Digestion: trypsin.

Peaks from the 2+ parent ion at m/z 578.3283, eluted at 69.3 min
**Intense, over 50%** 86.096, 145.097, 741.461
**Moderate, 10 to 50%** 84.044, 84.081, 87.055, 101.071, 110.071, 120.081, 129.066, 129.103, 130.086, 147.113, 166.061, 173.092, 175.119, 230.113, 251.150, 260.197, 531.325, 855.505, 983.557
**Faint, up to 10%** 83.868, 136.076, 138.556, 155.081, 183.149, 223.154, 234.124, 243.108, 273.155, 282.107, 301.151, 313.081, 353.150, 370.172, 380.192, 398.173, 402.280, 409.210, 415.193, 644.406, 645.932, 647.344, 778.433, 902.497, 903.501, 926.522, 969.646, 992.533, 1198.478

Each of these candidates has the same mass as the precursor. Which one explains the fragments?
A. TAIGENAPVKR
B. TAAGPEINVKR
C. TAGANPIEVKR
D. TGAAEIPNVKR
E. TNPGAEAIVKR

C.

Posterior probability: 99%
Matched peaks: immonium E-H2O (84.044), immonium K-NH3 (84.081), immonium L/I (86.096), immonium N (87.055), internal AG-CO (101.071), internal AG (129.066), a2 (145.097), b2-H2O (155.081), b2 (173.092), y1 (175.119), b3 (230.113), internal GAN (243.108), a4 (273.155), b4 (301.151), y3 (402.280), b5 (415.193), y4 (531.325), y5 (644.406), y6 (741.461), y7 (855.505), y9 (983.557)